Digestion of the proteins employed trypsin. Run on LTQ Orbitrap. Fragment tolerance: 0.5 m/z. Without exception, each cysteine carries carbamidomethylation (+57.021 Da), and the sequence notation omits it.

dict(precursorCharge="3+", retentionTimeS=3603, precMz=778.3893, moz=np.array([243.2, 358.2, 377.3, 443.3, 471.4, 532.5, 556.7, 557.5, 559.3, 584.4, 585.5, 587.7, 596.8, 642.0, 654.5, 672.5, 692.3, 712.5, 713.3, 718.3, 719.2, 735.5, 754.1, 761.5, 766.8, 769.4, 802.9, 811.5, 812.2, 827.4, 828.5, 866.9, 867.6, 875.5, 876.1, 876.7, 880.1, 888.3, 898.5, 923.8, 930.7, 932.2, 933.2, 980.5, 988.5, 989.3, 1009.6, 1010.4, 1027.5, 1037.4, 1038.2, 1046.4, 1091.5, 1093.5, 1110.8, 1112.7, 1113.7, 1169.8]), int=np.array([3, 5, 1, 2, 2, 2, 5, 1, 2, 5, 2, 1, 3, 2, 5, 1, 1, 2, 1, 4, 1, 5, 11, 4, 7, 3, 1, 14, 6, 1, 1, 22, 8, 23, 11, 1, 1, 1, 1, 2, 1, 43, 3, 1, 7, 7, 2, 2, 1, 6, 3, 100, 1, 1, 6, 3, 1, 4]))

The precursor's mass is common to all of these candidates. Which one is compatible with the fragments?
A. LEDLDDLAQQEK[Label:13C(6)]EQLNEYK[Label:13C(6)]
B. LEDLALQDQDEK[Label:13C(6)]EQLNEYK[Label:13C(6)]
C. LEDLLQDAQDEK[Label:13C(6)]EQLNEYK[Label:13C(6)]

Answer: C

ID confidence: confident, 99%
Peaks accounted for:
- y8++, 532.5
- y9++, 596.8
- y11++, 718.3
- y12++, 754.1
- y13++, 811.5
- y14++, 875.5
- y15++, 932.2
- y16++, 988.5
- y17++, 1046.4
- y18++, 1110.8
- b2+, 243.2
- b3+, 358.2
- b5+, 584.4
- y14-NH3++ or y14-H2O++, 866.9
- b5+ isotope, 585.5